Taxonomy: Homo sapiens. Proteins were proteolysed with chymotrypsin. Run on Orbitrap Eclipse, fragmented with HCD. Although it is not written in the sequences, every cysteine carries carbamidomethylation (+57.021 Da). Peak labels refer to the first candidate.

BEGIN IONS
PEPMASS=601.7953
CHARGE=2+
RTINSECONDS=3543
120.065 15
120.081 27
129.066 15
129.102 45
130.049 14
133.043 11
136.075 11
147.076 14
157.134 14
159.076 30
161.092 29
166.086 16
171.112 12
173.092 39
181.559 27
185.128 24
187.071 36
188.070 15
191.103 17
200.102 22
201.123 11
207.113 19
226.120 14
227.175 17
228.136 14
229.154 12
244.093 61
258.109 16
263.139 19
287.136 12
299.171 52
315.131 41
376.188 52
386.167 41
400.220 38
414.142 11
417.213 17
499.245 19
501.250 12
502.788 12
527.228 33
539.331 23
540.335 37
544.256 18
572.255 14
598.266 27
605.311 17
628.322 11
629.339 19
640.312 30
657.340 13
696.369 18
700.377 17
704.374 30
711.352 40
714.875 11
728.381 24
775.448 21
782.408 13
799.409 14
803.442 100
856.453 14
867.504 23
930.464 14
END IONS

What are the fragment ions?
| m/z | ion |
|---|---|
| 161.092 | y2 |
| 185.128 | b2 |
| 299.171 | b3 |
| 544.256 | b6 |
| 657.340 | b7 |
| 728.381 | b8 |
| 799.409 | b9 |
| 258.109 | y3-H2O |
| 386.167 | y5-H2O |
| 527.228 | b6-NH3 |
| 640.312 | b7-NH3 |
| 711.352 | b8-NH3 |
| 157.134 | a2 |
| 700.377 | a8 |
| 200.102 | AAG internal |
| 228.136 | GGL internal |
| 244.093 | GAD internal |
| 315.131 | AGAD internal |

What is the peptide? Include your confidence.
* LANMGGLAAGADAA | confident

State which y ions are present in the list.
y2.

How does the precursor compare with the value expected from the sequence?
Error in ppm: -0.1 (calculated m/z 601.7953).